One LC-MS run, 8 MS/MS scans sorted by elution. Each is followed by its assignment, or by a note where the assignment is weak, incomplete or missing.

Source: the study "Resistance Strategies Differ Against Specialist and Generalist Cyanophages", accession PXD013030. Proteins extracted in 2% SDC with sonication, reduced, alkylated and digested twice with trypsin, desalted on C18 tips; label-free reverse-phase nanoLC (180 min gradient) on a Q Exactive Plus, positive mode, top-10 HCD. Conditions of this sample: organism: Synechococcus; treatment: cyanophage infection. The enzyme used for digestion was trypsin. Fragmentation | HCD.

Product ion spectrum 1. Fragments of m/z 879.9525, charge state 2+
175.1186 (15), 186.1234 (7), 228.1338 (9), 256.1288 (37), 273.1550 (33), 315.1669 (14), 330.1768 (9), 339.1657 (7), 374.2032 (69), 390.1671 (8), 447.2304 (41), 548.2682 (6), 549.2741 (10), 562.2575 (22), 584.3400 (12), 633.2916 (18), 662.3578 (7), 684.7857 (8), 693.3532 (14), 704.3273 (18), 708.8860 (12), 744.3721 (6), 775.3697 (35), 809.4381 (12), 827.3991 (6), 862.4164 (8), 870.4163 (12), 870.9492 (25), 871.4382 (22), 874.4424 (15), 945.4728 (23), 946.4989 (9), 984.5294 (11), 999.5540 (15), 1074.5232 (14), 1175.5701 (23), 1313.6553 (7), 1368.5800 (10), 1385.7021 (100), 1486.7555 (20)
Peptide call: [+57.0215]-SKTPLTEAVAAADSQGR, tentative or SK[+57.0215]TPLTEAVAAADSQGR, speculative
Neutral mass: 1757.890 Da
Marked peaks under the best match:
175.1186 15 y1+
186.1234 7 unknown
228.1338 9 unknown
256.1288 37 b2-NH3+
273.1550 33 b2+
315.1669 14 unknown
330.1768 9 unknown
339.1657 7 unknown
374.2032 69 b3+
390.1671 8 unknown
447.2304 41 y4+
548.2682 6 unknown
549.2741 10 unknown
562.2575 22 y5+
584.3400 12 b5+
633.2916 18 y6+
662.3578 7 unknown
684.7857 8 unknown
693.3532 14 y14++
704.3273 18 y7+
708.8860 12 unknown
744.3721 6 unknown
775.3697 35 y8+
809.4381 12 unknown
827.3991 6 unknown
862.4164 8 unknown
870.4163 12 unknown
870.9492 25 precursor-H2O++
871.4382 22 precursor-NH3++
874.4424 15 y9+
945.4728 23 y10+
946.4989 9 unknown
984.5294 11 b9+
999.5540 15 unknown
1074.5232 14 y11+
1175.5701 23 y12+
1313.6553 7 unknown
1368.5800 10 unknown
1385.7021 100 y14+
1486.7555 20 y15+

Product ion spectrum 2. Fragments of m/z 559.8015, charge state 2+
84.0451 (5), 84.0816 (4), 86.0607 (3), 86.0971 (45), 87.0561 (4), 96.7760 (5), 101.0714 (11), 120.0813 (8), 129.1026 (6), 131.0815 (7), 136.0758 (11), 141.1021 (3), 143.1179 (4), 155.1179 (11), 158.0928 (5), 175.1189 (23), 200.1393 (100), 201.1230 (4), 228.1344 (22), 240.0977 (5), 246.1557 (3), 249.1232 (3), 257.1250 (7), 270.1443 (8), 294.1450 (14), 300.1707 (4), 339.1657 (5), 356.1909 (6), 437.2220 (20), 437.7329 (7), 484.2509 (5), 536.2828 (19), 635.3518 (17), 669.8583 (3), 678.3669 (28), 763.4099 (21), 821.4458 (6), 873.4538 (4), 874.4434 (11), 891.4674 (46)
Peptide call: [+57.0215]-GIQQVVFDR, tentative
Neutral mass: 1117.588 Da
Marked peaks:
84.0451 5 immonium Q-NH3
84.0816 4 unknown
86.0607 3 unknown
86.0971 45 immonium L/I
87.0561 4 a1+
96.7760 5 unknown
101.0714 11 immonium Q
120.0813 8 immonium F
129.1026 6 unknown
131.0815 7 unknown
136.0758 11 unknown
141.1021 3 unknown
143.1179 4 unknown
155.1179 11 unknown
158.0928 5 y1-NH3+
175.1189 23 y1+
200.1393 100 a2+
201.1230 4 unknown
228.1344 22 b2+
240.0977 5 unknown
246.1557 3 unknown
249.1232 3 unknown
257.1250 7 int. QQ
270.1443 8 unknown
294.1450 14 unknown
300.1707 4 unknown
339.1657 5 b3-NH3+
356.1909 6 b3+
437.2220 20 unknown
437.7329 7 unknown
484.2509 5 b4+
536.2828 19 y4+
635.3518 17 y5+
669.8583 3 unknown
678.3669 28 unknown
763.4099 21 y6+
821.4458 6 unknown
873.4538 4 y7-H2O+
874.4434 11 y7-NH3+
891.4674 46 y7+

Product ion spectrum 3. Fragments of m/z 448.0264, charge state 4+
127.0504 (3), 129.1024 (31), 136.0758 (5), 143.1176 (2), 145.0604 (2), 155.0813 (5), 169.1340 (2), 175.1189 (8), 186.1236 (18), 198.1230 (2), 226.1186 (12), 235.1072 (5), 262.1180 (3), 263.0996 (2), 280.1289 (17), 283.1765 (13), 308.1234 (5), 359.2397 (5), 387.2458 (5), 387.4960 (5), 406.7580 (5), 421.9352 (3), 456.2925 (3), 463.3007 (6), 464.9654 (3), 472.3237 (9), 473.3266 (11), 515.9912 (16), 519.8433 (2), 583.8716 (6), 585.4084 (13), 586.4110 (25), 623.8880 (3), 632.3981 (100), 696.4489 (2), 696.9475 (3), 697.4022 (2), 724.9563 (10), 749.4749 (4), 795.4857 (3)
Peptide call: GSVPGKPGALLSIR[+14.0157]PAVR, tentative or GSVPGKPGALLSIRPAVR[+14.0157], speculative
Neutral mass: 1788.076 Da
Marked peaks under the best match:
127.0504 3 b2-H2O+
129.1024 31 unknown
136.0758 5 unknown
143.1176 2 unknown
145.0604 2 b2+
155.0813 5 int. PG
169.1340 2 unknown
175.1189 8 y1+
186.1236 18 int. GK
198.1230 2 unknown
226.1186 12 b3-H2O+
235.1072 5 unknown
262.1180 3 unknown
263.0996 2 unknown
280.1289 17 unknown
283.1765 13 int. PGK
308.1234 5 unknown
359.2397 5 unknown
387.2458 5 y15++++
387.4960 5 y15++++ isotope
406.7580 5 y7++
421.9352 3 y12+++
456.2925 3 unknown
463.3007 6 y8++
464.9654 3 unknown
472.3237 9 unknown
473.3266 11 unknown
515.9912 16 y15+++
519.8433 2 y9++
583.8716 6 y11++
585.4084 13 unknown
586.4110 25 unknown
623.8880 3 y12-NH3++
632.3981 100 y12++
696.4489 2 y13++
696.9475 3 y13++ isotope
697.4022 2 unknown
724.9563 10 y14++
749.4749 4 unknown
795.4857 3 y7-NH3+

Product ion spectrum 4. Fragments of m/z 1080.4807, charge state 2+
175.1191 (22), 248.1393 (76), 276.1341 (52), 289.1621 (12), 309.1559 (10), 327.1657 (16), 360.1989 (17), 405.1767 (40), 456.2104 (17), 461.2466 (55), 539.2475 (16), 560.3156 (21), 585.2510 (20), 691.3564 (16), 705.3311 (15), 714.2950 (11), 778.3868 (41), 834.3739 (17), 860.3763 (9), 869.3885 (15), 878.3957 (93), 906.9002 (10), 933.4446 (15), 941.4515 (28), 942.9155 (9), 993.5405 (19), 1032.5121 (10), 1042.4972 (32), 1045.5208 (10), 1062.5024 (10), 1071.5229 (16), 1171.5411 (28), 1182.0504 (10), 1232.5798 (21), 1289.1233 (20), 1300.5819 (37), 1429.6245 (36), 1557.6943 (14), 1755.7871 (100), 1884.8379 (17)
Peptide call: [+57.0215]-AFEPTQEEETYSMVTANR, fair
Neutral mass: 2158.947 Da
Marked peaks:
175.1191 22 y1+
248.1393 76 a2+
276.1341 52 b2+
289.1621 12 y2+
309.1559 10 int. PTQ-H2O
327.1657 16 int. PTQ
360.1989 17 y3+
405.1767 40 b3+
456.2104 17 int. EPTQ
461.2466 55 y4+
539.2475 16 unknown
560.3156 21 y5+
585.2510 20 int. PTQEE
691.3564 16 y6+
705.3311 15 unknown
714.2950 11 int. PTQEEE
778.3868 41 y7+
834.3739 17 unknown
860.3763 9 b7+
869.3885 15 y15-H2O++
878.3957 93 y15++
906.9002 10 unknown
933.4446 15 unknown
941.4515 28 y8+
942.9155 9 y16++
993.5405 19 unknown
1032.5121 10 unknown
1042.4972 32 y9+
1045.5208 10 unknown
1062.5024 10 unknown
1071.5229 16 unknown
1171.5411 28 y10+
1182.0504 10 unknown
1232.5798 21 unknown
1289.1233 20 unknown
1300.5819 37 y11+
1429.6245 36 y12+
1557.6943 14 y13+
1755.7871 100 y15+
1884.8379 17 y16+

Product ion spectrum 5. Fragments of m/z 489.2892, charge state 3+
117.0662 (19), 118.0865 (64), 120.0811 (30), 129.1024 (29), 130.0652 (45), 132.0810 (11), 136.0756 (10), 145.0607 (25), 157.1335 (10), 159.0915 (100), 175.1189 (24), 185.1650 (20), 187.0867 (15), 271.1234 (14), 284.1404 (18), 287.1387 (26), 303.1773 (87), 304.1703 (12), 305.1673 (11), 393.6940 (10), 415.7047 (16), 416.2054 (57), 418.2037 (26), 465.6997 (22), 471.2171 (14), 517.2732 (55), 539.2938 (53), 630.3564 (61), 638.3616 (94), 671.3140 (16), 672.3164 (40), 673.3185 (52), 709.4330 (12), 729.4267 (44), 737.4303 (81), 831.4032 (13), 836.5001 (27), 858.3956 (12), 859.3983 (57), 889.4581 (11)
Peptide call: [+57.0215]-RLPDVVVLVDQR, tentative or RLPD[+57.0215]VVVLVDQR, speculative
Neutral mass: 1464.846 Da
Marked peaks under the best match:
117.0662 19 unknown
118.0865 64 unknown
120.0811 30 unknown
129.1024 29 unknown
130.0652 45 unknown
132.0810 11 unknown
136.0756 10 unknown
145.0607 25 unknown
157.1335 10 unknown
159.0915 100 unknown
175.1189 24 y1+
185.1650 20 unknown
187.0867 15 unknown
271.1234 14 unknown
284.1404 18 unknown
287.1387 26 unknown
303.1773 87 y2+
304.1703 12 unknown
305.1673 11 unknown
393.6940 10 unknown
415.7047 16 unknown
416.2054 57 unknown
418.2037 26 y3+
465.6997 22 unknown
471.2171 14 unknown
517.2732 55 y4+
539.2938 53 b4+
630.3564 61 y5+
638.3616 94 b5+
671.3140 16 unknown
672.3164 40 unknown
673.3185 52 unknown
709.4330 12 a6+
729.4267 44 y6+
737.4303 81 b6+
831.4032 13 unknown
836.5001 27 b7+
858.3956 12 unknown
859.3983 57 unknown
889.4581 11 unknown

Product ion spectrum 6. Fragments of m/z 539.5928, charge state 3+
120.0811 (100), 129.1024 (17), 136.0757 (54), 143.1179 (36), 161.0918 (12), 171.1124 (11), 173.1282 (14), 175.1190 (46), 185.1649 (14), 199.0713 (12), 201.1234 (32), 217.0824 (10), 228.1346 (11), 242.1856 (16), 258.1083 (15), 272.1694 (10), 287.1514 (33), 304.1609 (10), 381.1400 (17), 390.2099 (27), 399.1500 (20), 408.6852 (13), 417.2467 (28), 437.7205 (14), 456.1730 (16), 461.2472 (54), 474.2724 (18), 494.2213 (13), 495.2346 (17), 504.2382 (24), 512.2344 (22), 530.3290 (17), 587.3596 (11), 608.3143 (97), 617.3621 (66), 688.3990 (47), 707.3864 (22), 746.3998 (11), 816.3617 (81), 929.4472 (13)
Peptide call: EDATIYSEVFATNR at M+1, good
Matched intensity: 41%
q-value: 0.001
Neutral mass: 1615.757 Da (M+1 peak)
Order not shown by the fragments: E1-E8, T12-N13
Marked peaks:
120.0811 100 immonium F
129.1024 17 unknown
136.0757 54 immonium Y
143.1179 36 unknown
161.0918 12 unknown
171.1124 11 unknown
173.1282 14 unknown
175.1190 46 y1+
185.1649 14 unknown
199.0713 12 unknown
201.1234 32 unknown
217.0824 10 a2+
228.1346 11 unknown
242.1856 16 unknown
258.1083 15 unknown
272.1694 10 unknown
287.1514 33 unknown
304.1609 10 unknown
381.1400 17 unknown
390.2099 27 y3+
399.1500 20 b4-H2O+
408.6852 13 unknown
417.2467 28 unknown
437.7205 14 unknown
456.1730 16 unknown
461.2472 54 y4+
474.2724 18 unknown
494.2213 13 unknown
495.2346 17 unknown
504.2382 24 unknown
512.2344 22 b5-H2O+
530.3290 17 unknown
587.3596 11 unknown
608.3143 97 y5+
617.3621 66 unknown
688.3990 47 unknown
707.3864 22 y6+
746.3998 11 unknown
816.3617 81 unknown
929.4472 13 unknown

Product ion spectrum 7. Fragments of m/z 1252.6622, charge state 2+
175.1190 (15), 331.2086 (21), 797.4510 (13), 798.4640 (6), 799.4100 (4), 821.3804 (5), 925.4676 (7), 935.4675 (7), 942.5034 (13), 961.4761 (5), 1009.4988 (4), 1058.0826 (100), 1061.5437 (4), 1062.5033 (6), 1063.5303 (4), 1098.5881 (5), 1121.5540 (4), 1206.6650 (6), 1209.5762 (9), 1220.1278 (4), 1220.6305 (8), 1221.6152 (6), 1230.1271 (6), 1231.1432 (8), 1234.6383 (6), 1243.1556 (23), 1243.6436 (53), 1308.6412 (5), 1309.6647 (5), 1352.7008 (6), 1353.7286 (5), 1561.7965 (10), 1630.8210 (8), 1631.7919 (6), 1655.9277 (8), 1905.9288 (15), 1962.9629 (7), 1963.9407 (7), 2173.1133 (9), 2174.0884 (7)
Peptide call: C[+57.0215]LN[+0.9840]GLRETYLALGVPGASVAEGVR at M+1, fair or C[+57.0215]LNGLRETYLALGVPGASVAEGVR at M+2, speculative
Neutral mass: 2503.310 Da (M+1 peak)
Marked peaks under the best match:
175.1190 15 y1+
331.2086 21 y3+
797.4510 13 unknown
798.4640 6 unknown
799.4100 4 unknown
821.3804 5 unknown
925.4676 7 y10-NH3+
935.4675 7 unknown
942.5034 13 y10+
961.4761 5 unknown
1009.4988 4 unknown
1058.0826 100 y21++
1061.5437 4 unknown
1062.5033 6 unknown
1063.5303 4 unknown
1098.5881 5 y12+
1121.5540 4 unknown
1206.6650 6 unknown
1209.5762 9 unknown
1220.1278 4 unknown
1220.6305 8 unknown
1221.6152 6 unknown
1230.1271 6 unknown
1231.1432 8 unknown
1234.6383 6 unknown
1243.1556 23 precursor-H2O++
1243.6436 53 precursor-NH3++
1308.6412 5 unknown
1309.6647 5 unknown
1352.7008 6 unknown
1353.7286 5 unknown
1561.7965 10 b14+
1630.8210 8 unknown
1631.7919 6 unknown
1655.9277 8 unknown
1905.9288 15 unknown
1962.9629 7 unknown
1963.9407 7 unknown
2173.1133 9 b21+
2174.0884 7 unknown

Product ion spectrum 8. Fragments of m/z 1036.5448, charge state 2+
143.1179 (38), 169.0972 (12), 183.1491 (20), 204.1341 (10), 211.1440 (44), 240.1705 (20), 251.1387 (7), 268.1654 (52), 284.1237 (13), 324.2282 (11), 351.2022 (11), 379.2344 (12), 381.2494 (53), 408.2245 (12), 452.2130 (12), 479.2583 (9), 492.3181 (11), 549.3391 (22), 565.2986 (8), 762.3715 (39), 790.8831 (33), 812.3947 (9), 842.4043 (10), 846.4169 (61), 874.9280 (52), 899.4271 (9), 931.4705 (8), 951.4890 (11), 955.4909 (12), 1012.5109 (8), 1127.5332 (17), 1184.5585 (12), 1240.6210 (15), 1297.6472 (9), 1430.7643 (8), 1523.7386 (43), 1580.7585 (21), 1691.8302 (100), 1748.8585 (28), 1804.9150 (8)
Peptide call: unassigned
Neutral mass: 2071.075 Da